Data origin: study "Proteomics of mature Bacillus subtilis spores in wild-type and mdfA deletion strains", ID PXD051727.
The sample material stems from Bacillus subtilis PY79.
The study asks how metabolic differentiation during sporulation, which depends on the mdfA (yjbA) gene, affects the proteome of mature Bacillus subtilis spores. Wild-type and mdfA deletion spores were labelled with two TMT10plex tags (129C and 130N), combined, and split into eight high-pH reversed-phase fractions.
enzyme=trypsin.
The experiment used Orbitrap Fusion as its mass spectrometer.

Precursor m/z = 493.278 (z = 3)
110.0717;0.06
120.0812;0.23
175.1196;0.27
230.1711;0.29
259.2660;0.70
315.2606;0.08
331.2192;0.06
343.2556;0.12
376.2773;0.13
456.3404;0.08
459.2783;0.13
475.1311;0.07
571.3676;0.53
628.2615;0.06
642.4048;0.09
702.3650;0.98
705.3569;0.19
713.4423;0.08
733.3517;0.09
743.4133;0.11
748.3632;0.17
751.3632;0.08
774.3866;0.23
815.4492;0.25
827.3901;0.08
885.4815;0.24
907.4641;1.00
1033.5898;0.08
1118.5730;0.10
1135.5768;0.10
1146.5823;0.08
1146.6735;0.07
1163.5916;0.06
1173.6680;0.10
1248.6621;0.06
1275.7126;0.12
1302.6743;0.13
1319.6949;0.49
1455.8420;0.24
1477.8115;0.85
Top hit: (+229.16)-ILDAAPQTLER and a sodium ion in place of a proton (+21.982 Da), position not fixed by the fragments [fairly confident, 90%]
Protein match: Uncharacterized spore protein YtfJ (ytfJ, O34806); Protein positions: 115-125; Species: Bacillus subtilis; Measured neutral mass: 1476.812 Da
Peaks accounted for:
175.12	y1
907.46	y8
1135.58	y10
343.26	b1
456.34	b2
571.37	b3
642.40	b4
713.44	b5
748.36	y6-NH3
315.26	a1
230.17	whole tag